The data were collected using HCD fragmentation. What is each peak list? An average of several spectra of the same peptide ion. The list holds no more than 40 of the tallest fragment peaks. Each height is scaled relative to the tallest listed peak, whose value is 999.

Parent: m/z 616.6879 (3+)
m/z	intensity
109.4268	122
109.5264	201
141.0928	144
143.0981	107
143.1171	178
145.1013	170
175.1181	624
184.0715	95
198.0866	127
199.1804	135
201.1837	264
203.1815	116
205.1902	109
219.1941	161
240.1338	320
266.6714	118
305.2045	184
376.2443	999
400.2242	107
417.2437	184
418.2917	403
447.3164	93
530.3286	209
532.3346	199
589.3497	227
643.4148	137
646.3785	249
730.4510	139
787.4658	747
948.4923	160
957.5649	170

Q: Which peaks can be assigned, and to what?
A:
| m/z | ion |
|---|---|
| 175.1181 | y1 +R |
| 417.2437 | y3 +LE |
| 530.3286 | y4 +L |
| 643.4148 | y5 +L |
| 730.4510 | y6 +S |
| 787.4658 | y7 +G |
| 957.5649 | y9 +GL |
| 376.2443 | b1 +(itraq8)-A |
| 532.3346 | b3 +VG |
| 589.3497 | b4 +G |
| 646.3785 | b5 +G |
| 948.4923 | b9 |
| 400.2242 | y3-NH3 |
| 447.3164 | a2 |

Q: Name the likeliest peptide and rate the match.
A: (itraq8)-AVGGGTGSGLGSLLLER - near certain, 99%

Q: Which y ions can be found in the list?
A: y1, y3, y4, y5, y6, y7 and y9.